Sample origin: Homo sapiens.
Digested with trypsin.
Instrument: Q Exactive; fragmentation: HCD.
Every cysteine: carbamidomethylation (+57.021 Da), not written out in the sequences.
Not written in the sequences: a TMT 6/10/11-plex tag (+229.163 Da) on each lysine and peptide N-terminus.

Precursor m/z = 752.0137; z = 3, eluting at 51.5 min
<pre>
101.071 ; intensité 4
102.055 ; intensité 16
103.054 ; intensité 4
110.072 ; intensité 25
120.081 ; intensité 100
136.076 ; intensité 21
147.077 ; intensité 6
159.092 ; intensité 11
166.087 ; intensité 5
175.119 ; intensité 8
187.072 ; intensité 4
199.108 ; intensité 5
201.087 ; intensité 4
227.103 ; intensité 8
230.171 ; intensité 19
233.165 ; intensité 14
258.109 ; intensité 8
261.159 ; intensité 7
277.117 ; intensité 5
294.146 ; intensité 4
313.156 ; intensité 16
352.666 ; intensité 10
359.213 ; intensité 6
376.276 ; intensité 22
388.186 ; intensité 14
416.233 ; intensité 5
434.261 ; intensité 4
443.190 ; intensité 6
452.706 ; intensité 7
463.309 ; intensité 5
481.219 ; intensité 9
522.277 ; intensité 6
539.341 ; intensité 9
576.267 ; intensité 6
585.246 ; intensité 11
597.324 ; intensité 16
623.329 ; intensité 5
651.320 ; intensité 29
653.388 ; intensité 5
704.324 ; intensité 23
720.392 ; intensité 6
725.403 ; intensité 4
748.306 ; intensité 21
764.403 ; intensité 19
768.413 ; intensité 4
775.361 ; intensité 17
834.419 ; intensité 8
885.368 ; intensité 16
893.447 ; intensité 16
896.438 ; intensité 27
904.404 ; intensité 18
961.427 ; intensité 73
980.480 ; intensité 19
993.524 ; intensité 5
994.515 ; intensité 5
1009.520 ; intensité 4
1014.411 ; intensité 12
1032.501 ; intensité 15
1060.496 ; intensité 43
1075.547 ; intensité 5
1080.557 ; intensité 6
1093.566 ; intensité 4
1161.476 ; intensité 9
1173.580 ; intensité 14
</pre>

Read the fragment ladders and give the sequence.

Precursor m/z 752.0137 at 3+ works out to 2253.019 Da neutral mass.

From a start of water plus a proton (19.018), the y ions read from the C-terminal end:
y1 175.119: +156.101 = R
y? 585.246: +410.127 = an unresolved gap
y? 748.306: +163.060 = Y
y? 885.368: +137.062 = H
y? 1014.411: +129.043 = E
y? 1161.476: +147.065 = F
From the last y ion up to MH+: 1092.55 = an unresolved gap

b series read N-terminus first; origin at a proton (1.007):
b1 359.213: +358.206 = E with the terminal +229.16
b2 522.277: +163.064 = Y
b3 651.320: +129.043 = E
b4 764.403: +113.083 = L/I
b5 893.447: +129.044 = E
b6 980.480: +87.033 = S
b7 1093.566: +113.086 = L/I

That gives EYELESLFEHY[gap 410.127]R; these steps do not settle the rest. Read L as L or I.

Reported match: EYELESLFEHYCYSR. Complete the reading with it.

410.127 Da is C(cam)YS, whose residues add up to 410.126.
Whole peptide: calculated 2253.025 Da, measured 2253.019.

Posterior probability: 0.90
What each peak is:
- imm(F), 120.081
- b3, 651.320
- imm(H), 110.072
- y5, 748.306
- imm(Y), 136.076
- b4, 764.403
- whole tag, 230.171
- b6, 980.480
- b5, 893.447
- y6, 885.368
- imm(E), 102.055
- y7, 1014.411
- y4, 585.246
- y8, 1161.476
- y1, 175.119
- y6 2+, 443.190
- b2, 522.277
- b1, 359.213
- a3, 623.329
- b7-H2O, 1075.547
- b7, 1093.566